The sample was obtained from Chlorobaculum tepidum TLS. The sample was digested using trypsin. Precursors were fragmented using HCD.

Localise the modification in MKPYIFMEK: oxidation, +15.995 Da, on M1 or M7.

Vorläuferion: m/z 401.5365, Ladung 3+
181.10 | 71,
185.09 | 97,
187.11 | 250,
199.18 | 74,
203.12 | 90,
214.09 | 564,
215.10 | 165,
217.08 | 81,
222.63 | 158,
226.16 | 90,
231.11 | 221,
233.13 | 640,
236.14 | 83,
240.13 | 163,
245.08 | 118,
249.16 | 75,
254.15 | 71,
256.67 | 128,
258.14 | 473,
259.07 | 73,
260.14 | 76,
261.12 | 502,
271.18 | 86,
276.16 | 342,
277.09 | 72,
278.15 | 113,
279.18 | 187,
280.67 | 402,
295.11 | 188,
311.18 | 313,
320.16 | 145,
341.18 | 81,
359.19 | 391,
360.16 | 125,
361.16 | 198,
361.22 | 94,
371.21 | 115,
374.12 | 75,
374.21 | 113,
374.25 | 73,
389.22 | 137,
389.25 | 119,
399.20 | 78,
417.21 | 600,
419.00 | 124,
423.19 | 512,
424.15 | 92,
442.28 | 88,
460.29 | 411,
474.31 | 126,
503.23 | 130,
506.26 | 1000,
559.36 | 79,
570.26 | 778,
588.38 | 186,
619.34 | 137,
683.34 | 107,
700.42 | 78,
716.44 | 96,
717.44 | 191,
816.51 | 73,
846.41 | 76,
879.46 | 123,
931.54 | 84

Answer: M7 (MKPYIFM[+15.9949]EK). The evidence from y(3) at 423.19, y(4) at 570.26 and y(5) at 683.34 fits M7 and not M1.

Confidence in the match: very strong
Assigned peaks:
- 276.16: y(2)
- 423.19: y(3)
- 570.26: y(4)
- 683.34: y(5)
- 846.41: y(6)
- 260.14: b(2)
- 258.14: y(2)-H2O
- 359.19: y(3)-CH4SO
- 506.26: y(4)-CH4SO
- 619.34: y(5)-CH4SO
- 879.46: y(7)-CH4SO
- 503.23: b(4)-NH3